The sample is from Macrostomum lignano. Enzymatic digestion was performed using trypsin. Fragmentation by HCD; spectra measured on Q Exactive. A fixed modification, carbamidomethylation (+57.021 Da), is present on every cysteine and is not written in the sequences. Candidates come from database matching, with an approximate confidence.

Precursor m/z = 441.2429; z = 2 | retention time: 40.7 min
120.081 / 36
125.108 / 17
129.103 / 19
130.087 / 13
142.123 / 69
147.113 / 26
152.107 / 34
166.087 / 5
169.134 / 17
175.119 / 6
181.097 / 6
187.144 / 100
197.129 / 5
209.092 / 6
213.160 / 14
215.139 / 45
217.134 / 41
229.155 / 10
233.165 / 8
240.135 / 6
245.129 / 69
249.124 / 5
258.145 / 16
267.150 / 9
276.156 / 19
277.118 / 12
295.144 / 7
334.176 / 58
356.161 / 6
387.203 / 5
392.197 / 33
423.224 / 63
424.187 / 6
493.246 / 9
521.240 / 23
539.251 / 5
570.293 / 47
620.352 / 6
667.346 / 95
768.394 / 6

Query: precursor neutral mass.
Subtract 1.00728 from the m/z and multiply the result by 2: 880.471 Da.

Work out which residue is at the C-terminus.
Lysine, written K.

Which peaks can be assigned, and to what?
147.113 → y1 +K
276.156 → y2 +E
423.224 → y3 +F
570.293 → y4 +F
667.346 → y5 +P
334.176 → y5++
768.394 → y6 +T
215.139 → b2 +LT
129.103 → y1-H2O
130.087 → y1-NH3
258.145 → y2-H2O
197.129 → b2-H2O
187.144 → a2
217.134 → int. PF-CO
245.129 → int. PF
249.124 → int. FE-CO
267.150 → int. FF-CO
277.118 → int. FE
295.144 → int. FF
392.197 → int. PFF
424.187 → int. FFE
493.246 → int. TPFF
521.240 → int. PFFE
120.081 → F immonium

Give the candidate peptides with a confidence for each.
LTPFFEK
How sure: firm, 99%

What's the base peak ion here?
The peak at m/z 187.144 is assigned to a2, which represents the first 2 residues (LT), charge 1+, minus CO.